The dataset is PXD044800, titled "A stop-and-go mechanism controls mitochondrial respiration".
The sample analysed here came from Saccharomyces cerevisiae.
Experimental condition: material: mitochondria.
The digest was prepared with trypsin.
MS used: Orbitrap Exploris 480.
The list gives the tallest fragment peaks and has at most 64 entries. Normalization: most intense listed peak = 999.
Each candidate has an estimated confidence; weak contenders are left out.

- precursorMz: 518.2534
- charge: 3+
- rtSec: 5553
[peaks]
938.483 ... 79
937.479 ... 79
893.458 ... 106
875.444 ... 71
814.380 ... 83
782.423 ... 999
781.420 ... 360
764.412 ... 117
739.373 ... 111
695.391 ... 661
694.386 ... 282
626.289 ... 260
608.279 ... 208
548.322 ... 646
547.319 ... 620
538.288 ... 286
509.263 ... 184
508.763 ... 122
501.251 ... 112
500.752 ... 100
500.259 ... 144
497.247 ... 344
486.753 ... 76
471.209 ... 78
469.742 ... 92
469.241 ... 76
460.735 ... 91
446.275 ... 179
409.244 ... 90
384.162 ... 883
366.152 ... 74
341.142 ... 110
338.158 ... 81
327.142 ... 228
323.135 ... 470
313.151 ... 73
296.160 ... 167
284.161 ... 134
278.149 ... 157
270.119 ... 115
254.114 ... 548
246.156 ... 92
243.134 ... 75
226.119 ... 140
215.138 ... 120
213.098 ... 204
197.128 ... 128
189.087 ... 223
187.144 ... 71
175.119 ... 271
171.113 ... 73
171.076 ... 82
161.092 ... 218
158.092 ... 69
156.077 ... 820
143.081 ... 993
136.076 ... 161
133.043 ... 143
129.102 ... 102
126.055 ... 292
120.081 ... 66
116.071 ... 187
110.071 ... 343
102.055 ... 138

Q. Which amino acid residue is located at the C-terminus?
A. Histidine, H.

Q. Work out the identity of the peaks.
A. 102.055 imm(E), 110.071 imm(H), 133.043 imm(C(cam)), 156.077 y1, 161.092 a2, 171.076 b2-H2O, 189.087 b2, 213.098 y2, 270.119 y3, 278.149 int. PPT-H2O, 284.161 b3-H2O, 296.160 int. PPT, 327.142 y4, 384.162 y5, 409.244 int. PPTI, 469.241 y10²⁺, 497.247 y6, 508.763 y11-H2O²⁺, 538.288 int. PPTIE, 608.279 y7-H2O, 626.289 y7, 739.373 y8, 814.380 b8, 937.479 y10, 938.483 y10 M+1

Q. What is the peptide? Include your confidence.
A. STLGC[Carbamidomethyl]PPTIEIGGGGH
P(correct): 99%

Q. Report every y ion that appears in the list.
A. y1, y2, y3, y4, y5, y6, y7, y8 and y10.

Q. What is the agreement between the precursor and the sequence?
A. The calculated value is m/z 518.2523, and the resulting error is +2.1 ppm.

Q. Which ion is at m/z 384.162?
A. The peak at m/z 384.162 is y5: the last 5 residues (GGGGH), charge 1+.

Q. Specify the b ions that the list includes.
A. b2 and b8.